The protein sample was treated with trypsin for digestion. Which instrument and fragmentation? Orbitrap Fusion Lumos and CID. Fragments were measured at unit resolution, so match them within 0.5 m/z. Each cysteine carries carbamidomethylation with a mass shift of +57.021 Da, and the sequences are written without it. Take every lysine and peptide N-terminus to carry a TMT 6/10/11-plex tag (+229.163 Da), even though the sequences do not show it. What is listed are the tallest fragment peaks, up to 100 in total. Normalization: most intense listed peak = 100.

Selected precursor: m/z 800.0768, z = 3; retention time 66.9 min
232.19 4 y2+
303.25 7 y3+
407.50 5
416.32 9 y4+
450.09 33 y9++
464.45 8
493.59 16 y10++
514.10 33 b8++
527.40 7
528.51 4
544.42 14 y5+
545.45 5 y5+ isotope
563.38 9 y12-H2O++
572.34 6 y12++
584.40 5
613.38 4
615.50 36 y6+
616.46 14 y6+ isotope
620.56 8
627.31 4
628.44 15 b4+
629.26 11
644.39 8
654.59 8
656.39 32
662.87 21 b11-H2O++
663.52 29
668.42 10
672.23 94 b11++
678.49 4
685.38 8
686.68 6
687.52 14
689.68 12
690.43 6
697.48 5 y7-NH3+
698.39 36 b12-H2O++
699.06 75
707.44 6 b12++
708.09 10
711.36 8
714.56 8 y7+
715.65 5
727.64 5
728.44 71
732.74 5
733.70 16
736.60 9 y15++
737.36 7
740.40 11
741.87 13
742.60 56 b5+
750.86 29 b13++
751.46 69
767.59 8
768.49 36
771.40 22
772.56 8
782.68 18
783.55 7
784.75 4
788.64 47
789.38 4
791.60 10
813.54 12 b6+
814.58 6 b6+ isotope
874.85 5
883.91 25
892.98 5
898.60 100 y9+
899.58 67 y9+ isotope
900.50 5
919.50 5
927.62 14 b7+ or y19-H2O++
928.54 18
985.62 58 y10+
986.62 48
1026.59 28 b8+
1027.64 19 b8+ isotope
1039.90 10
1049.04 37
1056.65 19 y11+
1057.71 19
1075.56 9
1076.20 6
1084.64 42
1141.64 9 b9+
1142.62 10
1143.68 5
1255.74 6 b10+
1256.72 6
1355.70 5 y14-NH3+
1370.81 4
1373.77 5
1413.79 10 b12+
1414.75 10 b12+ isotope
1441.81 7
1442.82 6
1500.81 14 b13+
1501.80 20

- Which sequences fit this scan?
  PAETNANVDNSASPSVAQLAGR (99%)

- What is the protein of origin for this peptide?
  CapZ-interacting protein (RCSD1, Q6JBY9), residues 5 to 26.

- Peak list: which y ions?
  y2, y3, y4, y5, y6, y7, y9, y10, y11, y12 and y15.

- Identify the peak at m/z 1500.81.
  You are looking at b13+ at m/z 1500.81, which corresponds to the first 13 residues (PAETNANVDNSAS), charge 1+.

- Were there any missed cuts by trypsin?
  Zero missed sites.